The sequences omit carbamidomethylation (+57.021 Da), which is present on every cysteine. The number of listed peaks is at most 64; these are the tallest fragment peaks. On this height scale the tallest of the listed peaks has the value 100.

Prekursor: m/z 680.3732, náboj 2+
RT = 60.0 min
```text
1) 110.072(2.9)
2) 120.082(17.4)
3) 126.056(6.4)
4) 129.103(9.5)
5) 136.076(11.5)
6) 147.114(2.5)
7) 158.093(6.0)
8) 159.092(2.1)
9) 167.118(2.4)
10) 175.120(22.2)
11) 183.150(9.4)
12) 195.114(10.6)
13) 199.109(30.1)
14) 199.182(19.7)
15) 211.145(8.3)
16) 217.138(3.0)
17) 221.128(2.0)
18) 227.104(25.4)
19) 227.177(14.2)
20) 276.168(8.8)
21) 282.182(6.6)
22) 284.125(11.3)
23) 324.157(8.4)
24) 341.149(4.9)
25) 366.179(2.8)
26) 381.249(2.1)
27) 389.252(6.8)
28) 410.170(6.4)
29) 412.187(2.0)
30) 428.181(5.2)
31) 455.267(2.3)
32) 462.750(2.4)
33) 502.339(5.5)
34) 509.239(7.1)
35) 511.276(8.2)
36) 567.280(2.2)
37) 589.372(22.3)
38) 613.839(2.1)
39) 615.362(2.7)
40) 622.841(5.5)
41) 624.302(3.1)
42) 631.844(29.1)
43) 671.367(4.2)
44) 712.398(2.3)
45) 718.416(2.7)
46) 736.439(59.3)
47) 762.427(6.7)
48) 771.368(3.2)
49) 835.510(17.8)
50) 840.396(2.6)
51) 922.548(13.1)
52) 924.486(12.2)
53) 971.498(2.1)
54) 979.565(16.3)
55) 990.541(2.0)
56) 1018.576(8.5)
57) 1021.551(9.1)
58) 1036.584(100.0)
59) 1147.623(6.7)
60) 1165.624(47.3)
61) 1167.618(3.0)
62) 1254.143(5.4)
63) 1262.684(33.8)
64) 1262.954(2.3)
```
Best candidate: PPEGGSVFSIITR, very strong
Modified residues: none
Calculated monoisotopic mass: 1358.7194 Da
From protein: P2X purinoceptor 2 (P2RX2, Q9UBL9)
Protein positions: 101-113
Protein's organism: Homo sapiens
Fragment assignments:
120.082	Imm-F
158.093	y1-NH3
167.118	a2
175.120	y1
195.114	b2
199.109	int. PE-CO
199.182	int. II-CO
227.104	int. PE
227.177	int. II
276.168	y2
284.125	int. PEG
324.157	b3
341.149	int. PEGG
389.252	y3
428.181	int. PEGGS
502.339	y4
589.372	y5
622.841	y12-H2O²⁺
624.302	b7
631.844	y12²⁺
671.367	p-H2O²⁺
736.439	y6
771.368	b8
835.510	y7
840.396	b9-H2O
922.548	y8
971.498	b10
979.565	y9
1018.576	y10-H2O
1036.584	y10
1147.623	y11-H2O
1165.624	y11
1167.618	b12-H2O
1262.684	y12

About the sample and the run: Taxonomy: Homo sapiens. Peptides were produced with trypsin as the protease. Ion dissociation was performed by HCD.